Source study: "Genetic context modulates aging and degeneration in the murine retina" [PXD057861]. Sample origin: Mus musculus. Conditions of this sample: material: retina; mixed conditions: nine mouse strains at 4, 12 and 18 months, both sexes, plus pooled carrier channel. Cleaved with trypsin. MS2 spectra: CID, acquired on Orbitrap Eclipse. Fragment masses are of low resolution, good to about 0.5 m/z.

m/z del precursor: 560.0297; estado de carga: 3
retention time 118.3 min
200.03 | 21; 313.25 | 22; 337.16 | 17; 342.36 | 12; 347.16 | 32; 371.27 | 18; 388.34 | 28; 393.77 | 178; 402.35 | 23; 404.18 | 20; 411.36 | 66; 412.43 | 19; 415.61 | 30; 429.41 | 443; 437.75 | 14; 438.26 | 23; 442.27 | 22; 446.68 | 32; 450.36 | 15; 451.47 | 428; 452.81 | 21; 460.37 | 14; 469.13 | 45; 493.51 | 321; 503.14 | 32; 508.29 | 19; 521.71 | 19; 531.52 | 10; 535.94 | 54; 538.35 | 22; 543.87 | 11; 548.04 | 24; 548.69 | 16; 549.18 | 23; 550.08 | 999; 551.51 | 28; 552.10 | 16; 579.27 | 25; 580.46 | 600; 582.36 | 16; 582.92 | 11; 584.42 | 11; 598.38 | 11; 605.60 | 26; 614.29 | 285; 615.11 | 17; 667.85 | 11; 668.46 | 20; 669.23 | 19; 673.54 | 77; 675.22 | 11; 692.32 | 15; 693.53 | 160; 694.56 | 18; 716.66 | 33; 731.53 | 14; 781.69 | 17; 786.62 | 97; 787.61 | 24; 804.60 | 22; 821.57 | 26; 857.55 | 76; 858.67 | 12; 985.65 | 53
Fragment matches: y1 = 451.47, y2 = 580.46, y3 = 693.53, y4 = 821.57, y4++ = 411.36, b4 = 673.54, b5 = 786.62, b5++ = 393.77, b6 = 857.55, b6++ = 429.41, b7 = 985.65, b7++ = 493.51, b8++ = 550.08, b9++ = 614.29, y4-NH3 = 804.60, b9-H2O++ = 605.60, y3 iso1 = 694.56, b5 iso1 = 787.61, b6 iso1 = 858.67
Best candidate: (tmtpro)-VVGLLAQLEK(tmtpro) (99%)
PTMs: a TMTpro tag on the N-terminus and a TMTpro tag on K10
Formula: C65[13C]14H138N14[15N]4O20
Monoisotopic mass: 1677.0686 Da
Matched intensity: 81%
Bonds covered: 6 of 9
Protein's organism: Mus musculus
Precursor neutral mass: 1677.067 Da